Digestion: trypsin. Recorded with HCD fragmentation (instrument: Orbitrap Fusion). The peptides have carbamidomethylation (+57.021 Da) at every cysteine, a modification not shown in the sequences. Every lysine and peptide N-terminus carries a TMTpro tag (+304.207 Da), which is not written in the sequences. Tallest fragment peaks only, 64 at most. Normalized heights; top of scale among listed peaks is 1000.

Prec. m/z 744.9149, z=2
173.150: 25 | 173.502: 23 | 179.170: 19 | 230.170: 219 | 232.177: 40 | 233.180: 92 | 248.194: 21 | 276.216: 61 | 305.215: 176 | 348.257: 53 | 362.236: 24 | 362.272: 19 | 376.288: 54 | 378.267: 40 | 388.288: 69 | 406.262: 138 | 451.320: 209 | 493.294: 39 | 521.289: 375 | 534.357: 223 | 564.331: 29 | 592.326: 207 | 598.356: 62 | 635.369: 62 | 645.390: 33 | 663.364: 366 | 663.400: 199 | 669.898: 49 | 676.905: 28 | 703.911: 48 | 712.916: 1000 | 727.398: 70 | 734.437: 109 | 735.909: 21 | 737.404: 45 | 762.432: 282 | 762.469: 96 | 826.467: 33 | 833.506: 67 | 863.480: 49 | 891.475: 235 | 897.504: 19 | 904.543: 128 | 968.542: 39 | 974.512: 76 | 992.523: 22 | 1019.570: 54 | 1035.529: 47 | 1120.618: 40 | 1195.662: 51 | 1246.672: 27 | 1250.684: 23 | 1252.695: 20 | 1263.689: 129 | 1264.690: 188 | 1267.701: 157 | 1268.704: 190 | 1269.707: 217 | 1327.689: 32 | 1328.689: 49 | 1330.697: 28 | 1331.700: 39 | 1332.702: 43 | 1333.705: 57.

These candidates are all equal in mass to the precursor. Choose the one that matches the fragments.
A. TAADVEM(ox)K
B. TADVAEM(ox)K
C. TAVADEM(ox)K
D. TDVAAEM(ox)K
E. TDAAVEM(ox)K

Candidate E. Compare the matched b and y ions: 8 for A, 8 for B, 6 for C, 8 for D and 12 for E.

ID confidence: 99%
Annotation: 712.916 prec-CH4SO++; 521.289 b2; 663.364 b4; 762.432 b5; 891.475 b6; 534.357 y2-CH4SO; 451.320 y1; 592.326 b3; 663.400 y3-CH4SO; 305.215 tag ion; 406.262 b1; 904.543 y6-CH4SO; 734.437 a5; 762.469 y4-CH4SO; 974.512 b7-CH4SO; 727.398 y3; 833.506 y5-CH4SO; 598.356 y2; 635.369 a4; 1019.570 y7-CH4SO; 863.480 a6; 378.267 a1; 968.542 y6; 493.294 a2; 826.467 y4; 564.331 a3; 735.909 prec-H2O++; 897.504 y5